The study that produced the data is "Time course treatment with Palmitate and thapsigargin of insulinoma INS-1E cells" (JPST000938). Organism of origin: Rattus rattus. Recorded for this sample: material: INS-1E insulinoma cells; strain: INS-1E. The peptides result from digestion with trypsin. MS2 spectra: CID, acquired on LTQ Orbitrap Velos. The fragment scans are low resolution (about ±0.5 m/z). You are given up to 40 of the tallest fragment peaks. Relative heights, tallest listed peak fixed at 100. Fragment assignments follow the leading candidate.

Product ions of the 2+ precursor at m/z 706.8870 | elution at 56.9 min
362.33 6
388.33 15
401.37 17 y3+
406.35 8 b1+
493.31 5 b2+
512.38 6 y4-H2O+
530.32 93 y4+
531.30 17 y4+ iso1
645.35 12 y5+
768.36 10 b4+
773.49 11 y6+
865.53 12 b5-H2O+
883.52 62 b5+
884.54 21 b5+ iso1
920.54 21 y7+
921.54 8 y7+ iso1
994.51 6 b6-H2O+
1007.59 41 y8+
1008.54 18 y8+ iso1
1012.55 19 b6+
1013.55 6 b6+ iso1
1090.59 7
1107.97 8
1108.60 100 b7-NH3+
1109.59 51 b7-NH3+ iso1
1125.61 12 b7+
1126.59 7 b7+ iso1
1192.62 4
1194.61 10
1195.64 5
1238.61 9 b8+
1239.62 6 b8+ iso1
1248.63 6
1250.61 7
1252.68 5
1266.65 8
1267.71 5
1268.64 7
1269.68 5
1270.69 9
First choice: (itraq8)-TSFQDELIR (prob. 99%)
Modified residues: an iTRAQ 8-plex tag on the N-terminus
Calculated mass: 1411.7614 Da
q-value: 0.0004